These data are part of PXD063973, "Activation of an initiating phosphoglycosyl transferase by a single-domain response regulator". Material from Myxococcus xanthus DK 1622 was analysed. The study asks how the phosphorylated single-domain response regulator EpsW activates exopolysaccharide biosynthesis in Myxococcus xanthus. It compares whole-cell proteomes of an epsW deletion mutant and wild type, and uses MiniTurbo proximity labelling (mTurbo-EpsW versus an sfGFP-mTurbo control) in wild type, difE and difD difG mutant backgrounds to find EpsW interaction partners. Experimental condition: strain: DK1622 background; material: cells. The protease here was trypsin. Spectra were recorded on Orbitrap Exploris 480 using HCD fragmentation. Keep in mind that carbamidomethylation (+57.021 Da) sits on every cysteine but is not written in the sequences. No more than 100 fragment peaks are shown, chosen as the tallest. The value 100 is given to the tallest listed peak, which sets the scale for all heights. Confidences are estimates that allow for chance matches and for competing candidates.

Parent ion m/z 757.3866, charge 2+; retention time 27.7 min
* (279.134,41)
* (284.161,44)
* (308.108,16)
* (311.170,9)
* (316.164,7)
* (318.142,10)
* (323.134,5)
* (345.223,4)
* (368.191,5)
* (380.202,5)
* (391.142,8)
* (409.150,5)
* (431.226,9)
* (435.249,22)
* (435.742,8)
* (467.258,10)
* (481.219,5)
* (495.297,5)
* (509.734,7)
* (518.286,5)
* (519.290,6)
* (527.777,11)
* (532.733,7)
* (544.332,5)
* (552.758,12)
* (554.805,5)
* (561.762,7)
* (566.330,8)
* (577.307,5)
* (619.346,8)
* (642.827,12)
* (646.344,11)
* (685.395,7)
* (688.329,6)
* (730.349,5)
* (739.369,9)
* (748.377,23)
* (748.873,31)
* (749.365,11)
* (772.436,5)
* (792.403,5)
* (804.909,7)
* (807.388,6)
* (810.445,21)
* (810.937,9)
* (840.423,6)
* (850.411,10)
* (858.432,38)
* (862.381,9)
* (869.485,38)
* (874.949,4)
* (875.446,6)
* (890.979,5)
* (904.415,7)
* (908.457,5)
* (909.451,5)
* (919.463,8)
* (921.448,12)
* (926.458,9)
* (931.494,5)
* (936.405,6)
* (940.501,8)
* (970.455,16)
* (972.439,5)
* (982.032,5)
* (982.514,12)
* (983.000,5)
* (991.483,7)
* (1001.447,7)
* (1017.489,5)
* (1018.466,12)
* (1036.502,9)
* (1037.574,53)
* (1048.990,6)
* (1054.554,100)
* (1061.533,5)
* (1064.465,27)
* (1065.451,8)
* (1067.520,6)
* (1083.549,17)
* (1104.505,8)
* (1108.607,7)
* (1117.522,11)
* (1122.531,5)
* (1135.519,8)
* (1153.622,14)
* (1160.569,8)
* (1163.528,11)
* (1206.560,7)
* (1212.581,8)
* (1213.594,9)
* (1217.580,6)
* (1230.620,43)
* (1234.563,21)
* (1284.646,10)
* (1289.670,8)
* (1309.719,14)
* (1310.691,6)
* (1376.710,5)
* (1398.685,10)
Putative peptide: YKAGTGTQYLFPAP
ID confidence: 0.65
Peak identities: 284.161 y3; 1230.620 b11; 748.873 precursor-NH3++; 748.377 precursor-H2O++; 1083.549 b10; 970.455 b9; 1398.685 b13; 431.226 y4; 1213.594 b11-NH3; 919.463 y8-NH3; 1212.581 b11-H2O; 807.388 b8